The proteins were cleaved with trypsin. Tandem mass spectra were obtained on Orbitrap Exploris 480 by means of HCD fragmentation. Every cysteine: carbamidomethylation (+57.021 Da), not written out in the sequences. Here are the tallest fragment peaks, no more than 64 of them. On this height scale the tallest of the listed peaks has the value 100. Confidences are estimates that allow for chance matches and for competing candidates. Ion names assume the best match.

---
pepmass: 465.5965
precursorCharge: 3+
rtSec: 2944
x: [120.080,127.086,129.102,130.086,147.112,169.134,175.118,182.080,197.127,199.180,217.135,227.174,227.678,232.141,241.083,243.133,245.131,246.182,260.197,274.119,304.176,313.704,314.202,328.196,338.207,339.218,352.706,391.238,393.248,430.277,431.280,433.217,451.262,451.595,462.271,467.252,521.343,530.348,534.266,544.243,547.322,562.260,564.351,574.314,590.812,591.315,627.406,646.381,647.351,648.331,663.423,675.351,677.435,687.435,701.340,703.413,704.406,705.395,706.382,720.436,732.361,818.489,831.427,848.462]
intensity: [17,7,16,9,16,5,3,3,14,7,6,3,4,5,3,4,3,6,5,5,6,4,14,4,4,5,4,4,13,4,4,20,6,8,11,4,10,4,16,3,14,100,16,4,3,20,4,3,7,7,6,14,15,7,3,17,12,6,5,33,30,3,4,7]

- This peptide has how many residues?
  The peptide has 11 residues.

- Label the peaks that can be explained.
  m/z 147.11: y1 +K
m/z 246.18: y2 +V
m/z 393.25: y3 +F
m/z 197.13: y3²⁺
m/z 564.35: y4 +K(carb)
m/z 663.42: y5 +V
m/z 720.44: y6 +G
m/z 304.18: b2 +RF
m/z 433.22: b3 +E
m/z 562.26: b4 +E
m/z 675.35: b5 +L
m/z 732.36: b6 +G
m/z 831.43: b7 +V
m/z 129.10: y1-H2O
m/z 130.09: y1-NH3
m/z 547.32: y4-NH3
m/z 646.38: y5-NH3
m/z 703.41: y6-NH3
m/z 544.24: b4-H2O
m/z 534.27: a4
m/z 647.35: a5
m/z 243.13: internal EL
m/z 328.20: internal GVK(carb)
m/z 120.08: immonium F

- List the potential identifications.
  RFEELGVK(carb)FVK
Est. probability: 90%